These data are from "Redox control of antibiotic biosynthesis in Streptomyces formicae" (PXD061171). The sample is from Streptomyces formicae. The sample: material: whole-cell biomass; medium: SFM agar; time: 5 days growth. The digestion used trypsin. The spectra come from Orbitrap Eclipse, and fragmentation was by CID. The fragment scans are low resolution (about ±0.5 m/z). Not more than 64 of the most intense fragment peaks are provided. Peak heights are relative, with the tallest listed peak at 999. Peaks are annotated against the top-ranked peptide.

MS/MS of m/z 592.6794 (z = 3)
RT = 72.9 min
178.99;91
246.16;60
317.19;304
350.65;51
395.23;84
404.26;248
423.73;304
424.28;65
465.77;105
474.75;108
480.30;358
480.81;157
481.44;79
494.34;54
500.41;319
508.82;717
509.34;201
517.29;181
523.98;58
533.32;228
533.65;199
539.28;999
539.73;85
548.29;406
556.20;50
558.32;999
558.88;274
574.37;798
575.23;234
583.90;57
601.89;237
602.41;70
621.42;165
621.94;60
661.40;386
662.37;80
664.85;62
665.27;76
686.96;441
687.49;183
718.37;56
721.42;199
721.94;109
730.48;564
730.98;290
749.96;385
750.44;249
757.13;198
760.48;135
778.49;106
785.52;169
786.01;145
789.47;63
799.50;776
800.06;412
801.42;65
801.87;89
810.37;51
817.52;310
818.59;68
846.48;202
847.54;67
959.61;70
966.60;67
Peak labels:
246.16 y2 +AR
317.19 y3 +A
404.26 y4 +S
517.29 y5 +I
574.37 y6 +G
661.40 y7 +S
760.48 y8 +V
817.52 y9 +G
465.77 y10++ +L
494.34 y11++ +G
718.37 b4
789.47 b5 +A
395.23 b5++
846.48 b6 +G
959.61 b7 +L
508.82 b8++ +G
558.32 b9++ +V
601.89 b10++ +S
686.96 b12++ +GI
730.48 b13++ +S
801.87 b15++ +AA
721.42 b13-H2O++
757.13 b14-H2O++
575.23 y6 M+1
662.37 y7 M+1
818.59 y9 M+1
847.54 b6 M+1
Sequence: (+304.21)-NVTVAGLGVSGISAAR
Match probability: 99%
Other candidates: nothing close
Molecular formula: C70[13C]7H135N21[15N]2O24 | Precursor mass error: -3.5 ppm | Matched intensity: 48% | Backbone bonds with an ion: 12 of 15 | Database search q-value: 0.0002 | Protein's organism: Streptomyces formicae